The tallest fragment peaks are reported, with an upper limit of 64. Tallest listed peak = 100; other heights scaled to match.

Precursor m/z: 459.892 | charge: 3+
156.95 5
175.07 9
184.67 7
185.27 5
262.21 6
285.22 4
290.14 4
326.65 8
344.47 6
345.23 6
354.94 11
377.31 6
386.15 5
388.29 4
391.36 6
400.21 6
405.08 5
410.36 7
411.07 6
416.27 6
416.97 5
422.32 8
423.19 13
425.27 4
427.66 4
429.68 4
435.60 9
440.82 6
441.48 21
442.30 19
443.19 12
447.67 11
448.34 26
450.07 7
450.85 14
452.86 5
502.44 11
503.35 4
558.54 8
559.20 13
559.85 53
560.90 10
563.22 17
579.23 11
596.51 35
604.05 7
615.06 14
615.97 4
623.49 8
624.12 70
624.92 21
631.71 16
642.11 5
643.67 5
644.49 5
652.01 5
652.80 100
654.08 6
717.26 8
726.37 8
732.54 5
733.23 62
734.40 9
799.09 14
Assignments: 175.07: y1 +R | 262.21: y2 +S | 448.34: y4 +AD | 579.23: y5 +M | 726.37: y6 +F | 427.66: y7^2+ +Q | 422.32: y11^3+ | 185.27: b2 +LA | 423.19: b4 +HT | 326.65: b6^2+ +TQ | 400.21: b7^2+ +F | 559.20: b10^2+ +MAD
Possible sequences:
* LAHTTQFMADSR (near certain)
Modifications: none
Elemental formula: C58H92N18O19S
Monoisotopic mass: 1376.6507 Da
Intensity explained: 14%
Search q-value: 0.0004
Taxon: Trichococcus patagoniensis
Neutral mass: 1376.654 Da
Order not fixed by the main ion series: H3-T4, A9-D10

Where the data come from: The sample was obtained from Trichococcus patagoniensis. Sample details: strain: DSM 18806T; material: cells; treatment: growth at 0 °C; extract: French press lysate, in-gel tryptic digest; fraction: gel slice b. The proteins were cleaved with trypsin. Fragmentation by CID; spectra measured on LTQ Orbitrap. Fragment m/z values are accurate only to about 0.5.